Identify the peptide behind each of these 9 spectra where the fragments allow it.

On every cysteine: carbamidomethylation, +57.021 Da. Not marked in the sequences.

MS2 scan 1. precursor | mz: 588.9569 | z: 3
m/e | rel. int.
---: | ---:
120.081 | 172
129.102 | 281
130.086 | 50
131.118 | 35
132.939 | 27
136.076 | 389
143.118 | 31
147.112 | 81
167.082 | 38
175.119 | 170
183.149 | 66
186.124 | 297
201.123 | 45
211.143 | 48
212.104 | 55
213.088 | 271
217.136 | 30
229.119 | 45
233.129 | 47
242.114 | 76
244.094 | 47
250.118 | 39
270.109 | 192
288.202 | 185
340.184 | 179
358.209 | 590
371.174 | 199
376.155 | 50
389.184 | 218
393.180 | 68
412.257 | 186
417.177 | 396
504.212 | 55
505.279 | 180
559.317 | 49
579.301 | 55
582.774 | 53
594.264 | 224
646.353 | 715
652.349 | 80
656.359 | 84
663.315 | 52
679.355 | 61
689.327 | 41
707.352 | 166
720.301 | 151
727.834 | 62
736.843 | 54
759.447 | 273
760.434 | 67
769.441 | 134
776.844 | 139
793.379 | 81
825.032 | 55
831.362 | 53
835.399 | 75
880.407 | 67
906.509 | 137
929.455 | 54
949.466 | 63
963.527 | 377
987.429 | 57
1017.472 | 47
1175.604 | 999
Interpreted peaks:
m/z 358.209: y3
m/z 136.076: imm. Y
m/z 129.102: y1-H2O
m/z 594.264: b6
m/z 505.279: y4
m/z 120.081: imm. F
m/z 707.352: b7
m/z 147.112: y1
m/z 652.349: y5
m/z 835.399: b8
m/z 949.466: b9
m/z 679.355: a7
m/z 929.455: y7
m/z 663.315: y11-NH3²⁺
m/z 130.086: y1-NH3
m/z 689.327: b7-H2O
m/z 143.118: a2
Match: GLHNDGLQNYFFPNK with an M+1 precursor (confident)
Share of listed intensity explained: 28%
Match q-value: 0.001
Taxon: Trichoplusia ni

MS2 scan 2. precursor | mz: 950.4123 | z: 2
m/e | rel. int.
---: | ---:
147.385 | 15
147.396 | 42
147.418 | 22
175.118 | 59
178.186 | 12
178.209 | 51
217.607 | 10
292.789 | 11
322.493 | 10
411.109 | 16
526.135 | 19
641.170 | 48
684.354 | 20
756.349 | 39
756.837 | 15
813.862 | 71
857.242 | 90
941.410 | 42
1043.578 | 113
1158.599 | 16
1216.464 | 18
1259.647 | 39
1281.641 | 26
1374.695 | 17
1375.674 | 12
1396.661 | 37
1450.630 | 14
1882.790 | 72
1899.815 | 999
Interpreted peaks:
m/z 1899.815: prec
m/z 1043.578: y8
m/z 857.242: b8
m/z 175.118: y1
m/z 641.170: b6
m/z 941.410: prec-H2O²⁺
m/z 1259.647: y10
m/z 684.354: y5
m/z 526.135: b5
m/z 1216.464: b11
m/z 1374.695: y11
m/z 1158.599: y9
m/z 411.109: b4
Match: SADDDDTDFVLPHFQR with a sodium ion in place of a proton (+21.982 Da) (unlocalised) (possible)

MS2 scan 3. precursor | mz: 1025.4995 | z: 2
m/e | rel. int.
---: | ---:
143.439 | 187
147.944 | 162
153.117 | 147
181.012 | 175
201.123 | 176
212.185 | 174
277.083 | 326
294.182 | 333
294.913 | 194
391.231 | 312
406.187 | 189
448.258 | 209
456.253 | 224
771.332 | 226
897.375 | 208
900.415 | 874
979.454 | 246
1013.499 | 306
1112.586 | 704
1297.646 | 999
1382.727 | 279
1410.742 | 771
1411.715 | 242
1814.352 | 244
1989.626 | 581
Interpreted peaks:
m/z 1297.646: b12
m/z 900.415: b8
m/z 1410.742: b13
m/z 1112.586: b10
m/z 277.083: M[+15.9949]E internal
m/z 1013.499: b9
m/z 1382.727: a13
m/z 456.253: b4
Match: ALRN[+0.9840]NQSDIVNAIM[+15.9949]ELTM (possible); else ALRNN[+0.9840]QSDIVNAIM[+15.9949]ELTM (unlikely)
Localization is not certain.

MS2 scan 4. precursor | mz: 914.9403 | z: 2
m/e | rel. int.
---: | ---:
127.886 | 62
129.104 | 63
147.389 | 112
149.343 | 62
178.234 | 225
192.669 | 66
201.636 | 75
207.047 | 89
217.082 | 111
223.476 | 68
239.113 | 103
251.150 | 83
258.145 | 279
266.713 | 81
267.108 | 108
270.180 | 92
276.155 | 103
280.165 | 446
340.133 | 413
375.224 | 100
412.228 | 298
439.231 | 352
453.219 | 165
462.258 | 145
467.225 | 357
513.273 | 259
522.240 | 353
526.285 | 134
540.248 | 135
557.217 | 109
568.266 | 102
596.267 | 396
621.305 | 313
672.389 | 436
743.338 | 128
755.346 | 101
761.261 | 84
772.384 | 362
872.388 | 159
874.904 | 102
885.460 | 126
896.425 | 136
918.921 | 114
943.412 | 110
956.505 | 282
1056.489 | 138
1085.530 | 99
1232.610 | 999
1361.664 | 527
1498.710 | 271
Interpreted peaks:
m/z 1232.610: y10
m/z 1361.664: y11
m/z 596.267: b5
m/z 772.384: y6
m/z 467.225: b4
m/z 439.231: a4
m/z 412.228: y3
m/z 956.505: y8
m/z 258.145: y2-NH3
m/z 1498.710: y12
m/z 513.273: y4
m/z 872.388: b7
m/z 1056.489: b9
m/z 743.338: b6
m/z 885.460: y7
m/z 217.082: b2
m/z 943.412: b8
m/z 267.108: HE internal
m/z 239.113: TH internal
m/z 755.346: y6-NH3
m/z 1085.530: y9
m/z 251.150: LH internal
Match: SELHEFEALMQTHQK with an M+1 precursor (confident)
Share of listed intensity explained: 56%
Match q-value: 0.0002

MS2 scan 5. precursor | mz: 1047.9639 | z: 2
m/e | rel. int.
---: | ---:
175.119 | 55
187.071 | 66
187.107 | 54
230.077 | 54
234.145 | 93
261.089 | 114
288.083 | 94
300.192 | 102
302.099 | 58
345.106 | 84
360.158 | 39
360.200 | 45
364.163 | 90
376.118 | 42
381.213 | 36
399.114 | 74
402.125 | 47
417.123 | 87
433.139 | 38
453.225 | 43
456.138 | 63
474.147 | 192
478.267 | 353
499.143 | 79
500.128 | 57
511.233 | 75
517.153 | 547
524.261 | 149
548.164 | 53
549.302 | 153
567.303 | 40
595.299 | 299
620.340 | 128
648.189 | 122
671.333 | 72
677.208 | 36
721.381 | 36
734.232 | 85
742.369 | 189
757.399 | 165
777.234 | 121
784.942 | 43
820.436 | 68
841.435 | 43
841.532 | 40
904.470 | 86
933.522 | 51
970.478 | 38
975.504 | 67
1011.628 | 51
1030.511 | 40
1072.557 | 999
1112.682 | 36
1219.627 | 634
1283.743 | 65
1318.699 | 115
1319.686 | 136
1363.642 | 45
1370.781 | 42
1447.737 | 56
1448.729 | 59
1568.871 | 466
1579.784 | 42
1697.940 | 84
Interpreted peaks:
m/z 1072.557: y10
m/z 1219.627: y11
m/z 517.153: b5
m/z 478.267: y4
m/z 595.299: PAFHAA internal
m/z 757.399: y7
m/z 549.302: y5
m/z 524.261: PAFHA internal
m/z 620.340: y6
m/z 648.189: b6
m/z 777.234: b7
m/z 1318.699: y12
m/z 261.089: ME internal
m/z 288.083: DGD internal
m/z 234.145: y2
m/z 417.123: EDGD internal
m/z 904.470: y8
m/z 345.106: b3
m/z 499.143: b5-H2O
m/z 975.504: y9
m/z 1448.729: y13 isotope
m/z 302.099: EDG internal
m/z 1447.737: y13
m/z 230.077: b2
m/z 402.125: b4
m/z 453.225: PAFH internal
m/z 376.118: DME internal
m/z 360.158: MEV internal
m/z 433.139: GDME internal
m/z 381.213: y3
Match: [+43.0058]-GEDGDMEVFPAFHAAPFSK (probable)
Share of listed intensity explained: 65%
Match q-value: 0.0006
Taxon: Trichoplusia ni

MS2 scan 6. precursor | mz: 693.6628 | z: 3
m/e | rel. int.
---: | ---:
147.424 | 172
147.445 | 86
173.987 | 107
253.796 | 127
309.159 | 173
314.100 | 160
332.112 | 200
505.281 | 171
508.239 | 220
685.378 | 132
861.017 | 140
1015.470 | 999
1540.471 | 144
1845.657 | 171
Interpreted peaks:
m/z 1015.470: y9
m/z 508.239: y9²⁺
m/z 332.112: b3
m/z 505.281: PPNPV internal
m/z 314.100: b3-H2O
Match: DSEVQPPNPVPPESQSNEK with an M+1 precursor (possible)

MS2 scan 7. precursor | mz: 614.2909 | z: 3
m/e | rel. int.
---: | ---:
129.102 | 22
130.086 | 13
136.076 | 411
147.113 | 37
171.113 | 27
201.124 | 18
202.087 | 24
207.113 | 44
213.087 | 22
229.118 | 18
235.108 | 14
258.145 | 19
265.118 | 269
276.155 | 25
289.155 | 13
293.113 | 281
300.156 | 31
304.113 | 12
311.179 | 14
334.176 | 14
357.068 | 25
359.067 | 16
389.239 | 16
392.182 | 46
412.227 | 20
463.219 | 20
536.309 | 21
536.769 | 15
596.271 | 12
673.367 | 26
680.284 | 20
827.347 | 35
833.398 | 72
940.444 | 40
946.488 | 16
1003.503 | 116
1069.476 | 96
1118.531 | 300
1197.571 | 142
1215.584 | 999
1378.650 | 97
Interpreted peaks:
m/z 1215.584: y10
m/z 136.076: imm. Y
m/z 1118.531: y9
m/z 293.113: b2
m/z 265.118: a2
m/z 1197.571: y10-H2O
m/z 1003.503: y8
m/z 1378.650: y11
m/z 833.398: y6
m/z 392.182: b3
m/z 207.113: AY-CO internal
m/z 147.113: y1
m/z 300.156: EVA internal
m/z 171.113: VA internal
m/z 673.367: y5
m/z 276.155: y2
m/z 129.102: y1-H2O
m/z 213.087: PN[+0.9840] internal
m/z 536.309: y4
m/z 680.284: PN[+0.9840]GICH internal
m/z 463.219: b4
m/z 258.145: y2-H2O
m/z 201.124: EV-CO internal
m/z 229.118: EV internal
m/z 946.488: y7
m/z 389.239: y3
m/z 334.176: VAY internal
m/z 235.108: AY internal
m/z 130.086: y1-NH3
Match: YEVAYPN[+0.9840]GICHFLEK (confident)
Share of listed intensity explained: 91%
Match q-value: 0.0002

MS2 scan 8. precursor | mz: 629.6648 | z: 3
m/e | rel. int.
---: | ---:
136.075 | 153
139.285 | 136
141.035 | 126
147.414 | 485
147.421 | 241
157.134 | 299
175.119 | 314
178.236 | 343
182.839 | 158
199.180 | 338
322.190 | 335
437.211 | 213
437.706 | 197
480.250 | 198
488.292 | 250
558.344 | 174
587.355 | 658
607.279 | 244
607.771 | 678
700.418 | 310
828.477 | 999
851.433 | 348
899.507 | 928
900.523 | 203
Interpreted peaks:
m/z 828.477: y8
m/z 899.507: y9
m/z 851.433: y15²⁺
m/z 322.190: b3
m/z 175.119: y1
m/z 700.418: y7
m/z 157.134: a2
m/z 437.211: b4
m/z 558.344: y5
Match: ALHDVWQHAQAAALAQR with an M+1 precursor (confident)
Share of listed intensity explained: 47%
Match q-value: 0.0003
Taxon: Trichoplusia ni

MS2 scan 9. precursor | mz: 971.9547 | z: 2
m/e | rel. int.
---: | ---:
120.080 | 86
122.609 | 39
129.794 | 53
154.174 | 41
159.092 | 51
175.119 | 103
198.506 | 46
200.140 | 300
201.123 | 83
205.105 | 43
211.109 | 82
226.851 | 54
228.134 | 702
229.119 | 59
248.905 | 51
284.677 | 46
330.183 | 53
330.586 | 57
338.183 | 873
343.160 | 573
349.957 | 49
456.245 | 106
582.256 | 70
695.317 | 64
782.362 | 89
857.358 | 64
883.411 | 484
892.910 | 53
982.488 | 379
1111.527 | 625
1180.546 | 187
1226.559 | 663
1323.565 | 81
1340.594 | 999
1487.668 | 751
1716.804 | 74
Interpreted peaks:
m/z 1340.594: y11
m/z 338.183: y2
m/z 1487.668: y12
m/z 228.134: b2
m/z 1226.559: y10
m/z 1111.527: y9
m/z 343.160: b3
m/z 883.411: y7
m/z 982.488: y8
m/z 200.140: a2
m/z 456.245: b4
m/z 175.119: y1
m/z 782.362: y6
m/z 120.080: imm. F
m/z 201.123: VT internal
m/z 211.109: b2-NH3
m/z 1323.565: y11-NH3
m/z 582.256: y4
m/z 229.119: LD internal
Match: NLDLFNN[+0.9840]EVTSIEDYR (confident)
Share of listed intensity explained: 87%
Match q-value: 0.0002
Taxon: Trichoplusia ni

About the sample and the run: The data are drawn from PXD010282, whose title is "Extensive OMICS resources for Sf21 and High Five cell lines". The study's record names Spodoptera frugiperda and Trichoplusia ni. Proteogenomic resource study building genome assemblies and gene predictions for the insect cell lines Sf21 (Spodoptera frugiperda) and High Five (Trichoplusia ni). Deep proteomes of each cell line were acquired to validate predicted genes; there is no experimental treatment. Enzyme: trypsin. Peaks come from MaxQuant's processed lists, in which most multiply charged fragments are given as 1+.